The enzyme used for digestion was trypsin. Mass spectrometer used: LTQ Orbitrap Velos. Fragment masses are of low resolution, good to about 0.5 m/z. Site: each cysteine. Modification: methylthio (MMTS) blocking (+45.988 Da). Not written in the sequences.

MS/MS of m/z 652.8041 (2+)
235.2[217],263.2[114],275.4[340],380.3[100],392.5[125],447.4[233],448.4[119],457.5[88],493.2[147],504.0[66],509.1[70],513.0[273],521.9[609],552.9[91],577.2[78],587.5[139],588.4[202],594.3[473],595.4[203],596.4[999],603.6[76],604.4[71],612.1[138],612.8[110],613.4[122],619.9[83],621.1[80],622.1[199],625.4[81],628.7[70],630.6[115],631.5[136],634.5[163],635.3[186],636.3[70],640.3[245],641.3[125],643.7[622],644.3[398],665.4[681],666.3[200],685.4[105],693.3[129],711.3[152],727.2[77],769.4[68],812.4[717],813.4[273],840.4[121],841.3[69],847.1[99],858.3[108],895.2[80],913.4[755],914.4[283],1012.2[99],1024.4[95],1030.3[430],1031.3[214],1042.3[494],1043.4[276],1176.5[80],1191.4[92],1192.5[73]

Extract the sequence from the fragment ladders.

The precursor at m/z 652.8041, charge 2+, has a neutral mass of 1303.594 Da.

For the y series, read from the C-terminus and start from water plus a proton (19.018):
y2 275.4: +256.4 = possibly K/Q + K/Q
y4 447.4: +172.0 = a gap, perhaps A + T, or D + G
y5 594.3: +146.9 = F
y6 665.4: +71.1 = A
y7 812.4: +147.0 = F
y8 913.4: +101.0 = T
y9 1042.3: +128.9 = E
y10 1191.4: +149.1 = C(+45.99)
Last y ion to MH+: 113.2 = L/I

b ions read from the N-terminal end; the starting point is a proton (1.007):
b(n) 263.2: +262.2 = a gap of unknown composition
b(n) 493.2: +230.0 = a gap, perhaps D + D, or E + T, or M + V
b(n) 640.3: +147.1 = F
b(n) 711.3: +71.0 = A
b(n) 858.3: +147.0 = F
b(n) 1030.3: +172.0 = a gap, perhaps A + T, or D + G
Delta (MH+ - H2O - last b): 256.3 = possibly K/Q + K/Q

The steps fix LCETFAF(172.0 Da)(256.4 Da), where a mass stands for residues that they leave open. Any L could be I.

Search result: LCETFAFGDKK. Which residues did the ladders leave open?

172.0 = GD (calculated 172.048)
256.4 = KK (calculated 256.190)
The peptide's calculated mass is 1303.594 Da.

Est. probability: 99%
Annotation: 235.2 = a2, 263.2 = b2, 275.4 = y2, 447.4 = y4, 457.5 = y8 2+, 493.2 = b4, 521.9 = y9 2+, 577.2 = y5-NH3, 594.3 = y5, 595.4 = y5 isotope, 596.4 = y10 2+, 622.1 = b5-H2O, 640.3 = b5, 641.3 = b5 isotope, 643.7 = precursor-H2O 2+, 665.4 = y6, 666.3 = y6 isotope, 693.3 = b6-H2O, 711.3 = b6, 812.4 = y7, 813.4 = y7 isotope, 840.4 = b7-H2O, 841.3 = b7-H2O isotope, 858.3 = b7, 895.2 = y8-H2O, 913.4 = y8, 914.4 = y8 isotope, 1012.2 = b9-H2O, 1024.4 = y9-H2O, 1030.3 = b9, 1031.3 = b9 isotope, 1042.3 = y9, 1043.4 = y9 isotope, 1191.4 = y10, 1192.5 = y10 isotope